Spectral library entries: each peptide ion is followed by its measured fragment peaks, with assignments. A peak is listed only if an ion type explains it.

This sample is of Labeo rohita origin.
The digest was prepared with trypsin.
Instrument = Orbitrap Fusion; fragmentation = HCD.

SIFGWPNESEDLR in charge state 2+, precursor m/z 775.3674
(120.08 17) = F immonium
(159.09 17) = W immonium
(173.13 21) = a2+
(175.12 8) = y1+
(201.12 16) = b2+
(288.20 16) = y2+
(405.21 10) = b4+
(480.22 8) = y8++
(959.44 100) = y8+
(1202.53 15) = y10+
(1349.60 8) = y11+
How sure: 99%

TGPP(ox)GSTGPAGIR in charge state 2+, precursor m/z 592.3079
(127.08 5) = internal GP-CO
(155.08 5) = internal GP
(158.09 3) = y1-NH3+
(159.07 2) = b2+
(175.12 4) = y1+
(256.13 3) = b3+
(464.74 18) = y10++
(504.26 4) = y11-H2O++
(513.27 100) = y11++
(541.78 4) = y12++
(570.33 6) = y6+
(583.29 3) = p-H2O++
(671.38 5) = y7+
(758.41 13) = y8+
(815.43 13) = y9+
(928.48 59) = y10+
(1025.53 3) = y11+
How sure: 90%